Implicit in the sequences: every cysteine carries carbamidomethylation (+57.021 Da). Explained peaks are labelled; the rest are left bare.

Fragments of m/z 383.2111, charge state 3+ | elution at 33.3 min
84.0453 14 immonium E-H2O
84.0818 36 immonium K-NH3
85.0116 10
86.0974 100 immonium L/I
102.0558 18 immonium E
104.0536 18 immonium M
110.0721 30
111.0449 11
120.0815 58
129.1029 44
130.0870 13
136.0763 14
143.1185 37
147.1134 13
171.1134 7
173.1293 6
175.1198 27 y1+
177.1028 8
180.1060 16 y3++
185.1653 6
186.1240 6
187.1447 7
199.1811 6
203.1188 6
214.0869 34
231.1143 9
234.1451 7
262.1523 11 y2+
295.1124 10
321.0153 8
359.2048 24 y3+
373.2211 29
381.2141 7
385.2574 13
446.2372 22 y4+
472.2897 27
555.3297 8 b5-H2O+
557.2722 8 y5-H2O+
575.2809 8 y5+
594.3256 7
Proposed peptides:
  MKISIESPSR (confidence 0.99)
Modifications: none
Calculated monoisotopic mass: 1146.6067 Da
Precursor mass error: +4.2 ppm
Cleavages seen: 5 of 9
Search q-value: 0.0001
Precursor neutral mass: 1146.611 Da

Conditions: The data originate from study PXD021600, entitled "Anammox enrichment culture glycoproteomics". Organisms in this study: Candidatus Kuenenia stuttgartensis and Candidatus Brocadia sapporoensis. The sample: material: enrichment culture biomass. The peptides come from proteins digested with trypsin. Instrument and fragmentation method: Q Exactive, HCD.